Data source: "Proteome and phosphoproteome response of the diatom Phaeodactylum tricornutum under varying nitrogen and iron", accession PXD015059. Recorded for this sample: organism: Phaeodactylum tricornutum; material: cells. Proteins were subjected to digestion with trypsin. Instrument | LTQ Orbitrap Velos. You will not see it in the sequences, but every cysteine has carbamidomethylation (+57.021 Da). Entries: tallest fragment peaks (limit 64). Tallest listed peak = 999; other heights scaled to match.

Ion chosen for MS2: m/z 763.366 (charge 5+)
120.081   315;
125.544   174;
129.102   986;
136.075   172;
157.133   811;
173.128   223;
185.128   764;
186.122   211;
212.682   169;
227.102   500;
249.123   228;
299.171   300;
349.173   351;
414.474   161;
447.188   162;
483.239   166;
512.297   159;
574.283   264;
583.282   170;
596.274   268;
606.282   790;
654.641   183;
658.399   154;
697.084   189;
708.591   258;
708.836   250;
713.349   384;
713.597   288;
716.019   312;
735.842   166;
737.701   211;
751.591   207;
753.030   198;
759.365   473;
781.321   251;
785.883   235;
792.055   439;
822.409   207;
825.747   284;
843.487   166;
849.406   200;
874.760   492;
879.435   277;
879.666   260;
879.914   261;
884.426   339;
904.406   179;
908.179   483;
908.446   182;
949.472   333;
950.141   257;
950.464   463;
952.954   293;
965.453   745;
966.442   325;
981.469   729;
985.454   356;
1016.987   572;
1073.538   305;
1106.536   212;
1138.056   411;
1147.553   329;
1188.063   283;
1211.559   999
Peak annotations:
| m/z | ion |
|---|---|
| 120.081 | immonium F |
| 129.102 | y1-H2O |
| 136.075 | immonium Y |
| 157.133 | a2 |
| 185.128 | b2 |
| 186.122 | internal GK |
| 227.102 | internal PE |
| 249.123 | internal FT |
| 299.171 | b3 |
| 349.173 | y3 |
| 574.283 | y10-CH4SO++ |
| 596.274 | b10++ |
| 606.282 | y10++ |
| 654.641 | y18+++ |
| 716.019 | y20+++ |
| 792.055 | y22+++ |
| 822.409 | y7 |
| 825.747 | y23+++ |
| 874.760 | y24+++ |
| 884.426 | y16++ |
| 949.472 | y18-CH4SO++ |
| 950.141 | y26+++ |
| 952.954 | y17++ |
| 965.453 | b8 |
| 981.469 | y18++ |
| 985.454 | y8 |
| 1016.987 | y19++ |
| 1073.538 | y20++ |
| 1138.056 | y21++ |
| 1147.553 | y10-CH4SO |
| 1211.559 | y10 |
Matches:
* LANYM[Oxidation]NKNPEFTVEIAGHASNVGKPEYNM[Oxidation]VLSDK: high, 90%
Modified residues: oxidation on M5 and oxidation on M29 | Formula: C166H258N44O55S2 | Calculated mass: 3811.8186 Da | Matched intensity: 63% | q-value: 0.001 | Neutral mass: 3811.794 Da | Residues whose order the peaks leave open: L1-A2, Y4-N8, P9-E10, A19-K24, P25-E26, N28-L31, S32-K34